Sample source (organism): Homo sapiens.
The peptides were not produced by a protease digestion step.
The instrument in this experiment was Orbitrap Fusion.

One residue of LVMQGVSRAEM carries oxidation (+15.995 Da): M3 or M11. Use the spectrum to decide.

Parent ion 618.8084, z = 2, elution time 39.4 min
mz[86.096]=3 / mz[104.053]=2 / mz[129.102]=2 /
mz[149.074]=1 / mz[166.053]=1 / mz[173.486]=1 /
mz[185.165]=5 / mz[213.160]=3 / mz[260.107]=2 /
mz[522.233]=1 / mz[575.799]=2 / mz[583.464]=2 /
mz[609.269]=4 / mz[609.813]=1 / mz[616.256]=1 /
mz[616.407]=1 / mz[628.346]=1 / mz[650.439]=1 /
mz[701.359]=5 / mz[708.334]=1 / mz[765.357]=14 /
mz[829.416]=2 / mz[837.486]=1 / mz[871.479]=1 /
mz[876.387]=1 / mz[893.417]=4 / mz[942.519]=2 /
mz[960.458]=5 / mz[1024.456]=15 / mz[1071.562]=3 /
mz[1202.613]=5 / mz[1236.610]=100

The site is M11, and the peptide is written LVMQGVSRAEM(+15.99). Fits M11, not M3: y5 at 609.269, y7 at 765.357 and y8 at 893.417.

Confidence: secure, 99%
Identified fragments: [(86.10, "Imm-L/I"), (104.05, "Imm-M"), (166.05, "y1"), (185.17, "a2"), (213.16, "b2"), (522.23, "y4"), (609.27, "y5"), (628.35, "b6"), (701.36, "y7-CH4SO"), (708.33, "y6"), (765.36, "y7"), (829.42, "y8-CH4SO"), (871.48, "b8"), (876.39, "y8-NH3"), (893.42, "y8"), (942.52, "b9"), (960.46, "y9-CH4SO"), (1024.46, "y9"), (1071.56, "b10"), (1236.61, "p")]